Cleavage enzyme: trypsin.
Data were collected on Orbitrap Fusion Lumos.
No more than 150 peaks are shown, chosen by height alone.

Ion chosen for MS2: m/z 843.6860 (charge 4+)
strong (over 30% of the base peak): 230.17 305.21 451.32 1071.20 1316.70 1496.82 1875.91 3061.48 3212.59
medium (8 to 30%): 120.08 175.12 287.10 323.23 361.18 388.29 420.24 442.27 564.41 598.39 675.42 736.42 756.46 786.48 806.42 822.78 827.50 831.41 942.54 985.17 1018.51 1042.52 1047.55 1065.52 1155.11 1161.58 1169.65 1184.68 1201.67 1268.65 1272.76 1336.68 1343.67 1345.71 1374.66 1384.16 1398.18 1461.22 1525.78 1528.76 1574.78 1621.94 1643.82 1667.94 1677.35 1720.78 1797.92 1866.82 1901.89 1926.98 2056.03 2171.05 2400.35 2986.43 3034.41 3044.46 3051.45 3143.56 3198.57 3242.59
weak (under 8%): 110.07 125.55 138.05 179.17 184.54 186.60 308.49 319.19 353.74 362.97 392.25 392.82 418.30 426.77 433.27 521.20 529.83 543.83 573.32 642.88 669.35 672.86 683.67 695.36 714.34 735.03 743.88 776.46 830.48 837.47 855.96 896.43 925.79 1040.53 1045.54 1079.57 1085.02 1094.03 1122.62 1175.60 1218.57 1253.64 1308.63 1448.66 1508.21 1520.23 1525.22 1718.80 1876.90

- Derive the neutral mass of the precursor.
  3370.715 Da, where the mass equals 4 times (m/z − 1.00728).

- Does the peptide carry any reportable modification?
  Yes, it has a TMTpro tag on the N-terminus, a TMTpro tag on K2 and a TMTpro tag on K23.

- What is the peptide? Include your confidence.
  (tmtpro)-DK(tmtpro)SFDDEESVDGNRPSSAASAFK(tmtpro) - very high, 99%

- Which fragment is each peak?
  immonium F	120.08
DGN internal	287.10
tag ion	305.21
a1	392.25
b1	420.24
b2^2+	426.77
y1	451.32
b4^2+	543.83
y2	598.39
b14^3+	735.03
y4	756.46
y13^2+	806.42
y5	827.50
b9^2+	831.41
y14^2+	855.96
y9	1169.65
b5	1201.67
b19^2+	1308.63
b6	1316.70
b22^2+	1461.22
y12	1496.82
b8	1574.78
b9-18	1643.82
y15	1797.92
b11	1875.91
b11 isotope	1876.90
y16	1926.98
y17	2056.03
y18	2171.05